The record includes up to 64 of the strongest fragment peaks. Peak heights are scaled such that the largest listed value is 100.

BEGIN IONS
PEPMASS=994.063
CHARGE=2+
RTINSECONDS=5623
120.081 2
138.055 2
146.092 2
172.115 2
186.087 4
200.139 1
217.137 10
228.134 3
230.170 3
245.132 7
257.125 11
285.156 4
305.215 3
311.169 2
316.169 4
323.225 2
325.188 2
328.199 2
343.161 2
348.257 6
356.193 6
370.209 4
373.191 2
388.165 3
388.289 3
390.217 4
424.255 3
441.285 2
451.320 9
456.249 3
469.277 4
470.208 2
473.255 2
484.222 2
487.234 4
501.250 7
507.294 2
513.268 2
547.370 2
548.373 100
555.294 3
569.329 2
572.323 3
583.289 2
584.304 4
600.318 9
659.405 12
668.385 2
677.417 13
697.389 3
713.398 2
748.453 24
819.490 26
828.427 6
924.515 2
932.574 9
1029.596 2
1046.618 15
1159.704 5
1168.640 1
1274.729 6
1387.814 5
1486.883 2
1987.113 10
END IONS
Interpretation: MIAGQVLDINLAAEPK(+304.21)
Certainty: 99%
Modified residues: a TMTpro tag on K16; Monoisotopic mass: 1986.1144 Da; Intensity explained: 83%; Bond coverage: 14 of 15; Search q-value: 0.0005; Protein: Heterogeneous nuclear ribonucleoprotein C (Hnrnpc, G3V9R8); Residues: 74-89; Species: Rattus norvegicus; Observed mass: 1986.111 Da; Order not fixed by the main ion series: M1-I2
Peak assignments:
y1	451.320
y2	548.373
y3	677.417
y4	748.453
y5	819.490
y6	932.574
y7	1046.618
y8	1159.704
y9	1274.729
y10	1387.814
y11	1486.883
b2	245.132
b3	316.169
b4	373.191
b5	501.250
b6	600.318
b7	713.398
b8	828.427
b11	1168.640
y3-H2O	659.405
y7-NH3	1029.596
b5-NH3	484.222
b6-NH3	583.289
a2	217.137
a5	473.255
a6	572.323
parent	1987.113
internal GQ	186.087
internal QV-CO	200.139
internal QV	228.134
internal AGQ	257.125
internal GQV	285.156
internal DIN	343.161
internal AGQV	356.193
internal IAGQ	370.209
internal QVLD	456.249
cleaved tag	305.215

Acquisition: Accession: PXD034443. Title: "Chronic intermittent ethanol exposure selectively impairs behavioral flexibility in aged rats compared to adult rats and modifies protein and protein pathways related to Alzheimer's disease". Derived from Rattus norvegicus. Sample conditions: material: hippocampus; time: young adult (8 weeks old at start); tmt mix: ethanol gavage and water gavage rats; fraction: 1. Digestion protease: trypsin. Measured on Q Exactive HF.